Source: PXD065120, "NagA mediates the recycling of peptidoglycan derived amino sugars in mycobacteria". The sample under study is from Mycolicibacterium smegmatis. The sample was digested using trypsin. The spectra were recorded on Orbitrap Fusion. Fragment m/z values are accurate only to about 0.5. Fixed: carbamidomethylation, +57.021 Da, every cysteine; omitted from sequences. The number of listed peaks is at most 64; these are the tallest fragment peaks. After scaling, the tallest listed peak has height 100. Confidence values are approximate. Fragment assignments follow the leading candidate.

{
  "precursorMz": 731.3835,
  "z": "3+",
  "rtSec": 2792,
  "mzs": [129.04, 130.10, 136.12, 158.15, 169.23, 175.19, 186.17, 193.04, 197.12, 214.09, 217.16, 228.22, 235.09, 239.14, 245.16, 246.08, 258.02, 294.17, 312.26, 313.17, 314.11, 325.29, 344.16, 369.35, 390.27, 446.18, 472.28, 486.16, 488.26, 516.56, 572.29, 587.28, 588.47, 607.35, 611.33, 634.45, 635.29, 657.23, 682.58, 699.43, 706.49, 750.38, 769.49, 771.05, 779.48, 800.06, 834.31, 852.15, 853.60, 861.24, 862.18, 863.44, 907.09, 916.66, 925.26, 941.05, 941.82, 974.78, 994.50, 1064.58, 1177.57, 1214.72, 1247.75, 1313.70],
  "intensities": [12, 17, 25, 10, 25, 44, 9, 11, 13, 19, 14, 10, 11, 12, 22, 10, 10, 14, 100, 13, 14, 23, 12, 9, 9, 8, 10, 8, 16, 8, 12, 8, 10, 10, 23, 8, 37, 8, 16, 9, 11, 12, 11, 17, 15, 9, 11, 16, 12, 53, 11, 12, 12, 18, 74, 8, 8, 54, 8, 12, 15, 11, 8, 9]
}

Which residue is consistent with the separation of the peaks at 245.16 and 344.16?
Spacing 99.00 -> valine (V), residue mass 99.07.

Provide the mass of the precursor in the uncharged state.
By the relation M = (m/z − 1.00728) × 3, M is 2191.129 Da.

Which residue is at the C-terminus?
It is arginine (R).

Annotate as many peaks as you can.
y1 175.19, y2 312.26, y3++ 214.09, y5 635.29, y6 750.38, y7 863.44, y14++ 861.24, y15++ 925.26, y16++ 974.78, y17+++ 682.58, b2 245.16, b3 344.16, b4 472.28, b16++ 941.05, y1-NH3 158.15, y2-H2O 294.17, y14-H2O++ 852.15, a2 217.16, a5 607.35, y13++ or b13++ 779.48, immonium Y 136.12

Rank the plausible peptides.
FPVQYVIRPQTLDHADHR (0.99)